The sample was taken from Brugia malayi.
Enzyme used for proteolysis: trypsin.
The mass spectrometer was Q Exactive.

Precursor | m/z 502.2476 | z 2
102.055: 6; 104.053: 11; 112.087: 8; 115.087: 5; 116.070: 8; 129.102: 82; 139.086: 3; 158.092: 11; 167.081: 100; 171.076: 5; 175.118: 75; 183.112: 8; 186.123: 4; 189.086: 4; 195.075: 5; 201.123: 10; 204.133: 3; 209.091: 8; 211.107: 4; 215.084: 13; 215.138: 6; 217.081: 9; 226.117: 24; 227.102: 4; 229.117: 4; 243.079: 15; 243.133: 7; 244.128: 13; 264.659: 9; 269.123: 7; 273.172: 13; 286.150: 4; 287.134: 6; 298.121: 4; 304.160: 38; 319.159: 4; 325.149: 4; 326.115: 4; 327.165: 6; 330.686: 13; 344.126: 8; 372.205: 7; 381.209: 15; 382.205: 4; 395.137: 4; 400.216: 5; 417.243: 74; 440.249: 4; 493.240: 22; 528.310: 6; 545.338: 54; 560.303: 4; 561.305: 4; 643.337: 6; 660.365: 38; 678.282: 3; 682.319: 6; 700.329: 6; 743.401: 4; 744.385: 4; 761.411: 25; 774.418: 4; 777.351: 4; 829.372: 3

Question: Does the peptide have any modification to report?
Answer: Yes, it carries cyclisation to pyroglutamate on the N-terminus.

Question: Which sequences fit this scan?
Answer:
1) [-17.0265]-QMTDKLER, 99%

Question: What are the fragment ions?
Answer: 175.118 y1+, 304.160 y2+, 417.243 y3+, 545.338 y4+, 273.172 y4++, 660.365 y5+, 330.686 y5++, 761.411 y6+, 381.209 y6++, 243.079 b2+, 344.126 b3+, 700.329 b6+, 829.372 b7+, 158.092 y1-NH3+, 286.150 y2-H2O+, 287.134 y2-NH3+, 400.216 y3-NH3+, 528.310 y4-NH3+, 264.659 y4-NH3++, 643.337 y5-NH3+, 743.401 y6-H2O+, 744.385 y6-NH3+, 372.205 y6-H2O++, 326.115 b3-H2O+, 682.319 b6-H2O+, 215.084 a2+, 493.240 p-H2O++, 189.086 int TD-CO, 215.138 int LE-CO, 217.081 int TD, 243.133 int LE, 244.128 int DK, 102.055 imm. E, 104.053 imm. M, 112.087 imm. R-NH3

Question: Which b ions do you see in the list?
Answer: b2, b3, b6 and b7.

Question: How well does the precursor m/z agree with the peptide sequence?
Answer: That is an error of +0.2 ppm, since the calculated m/z is 502.2475.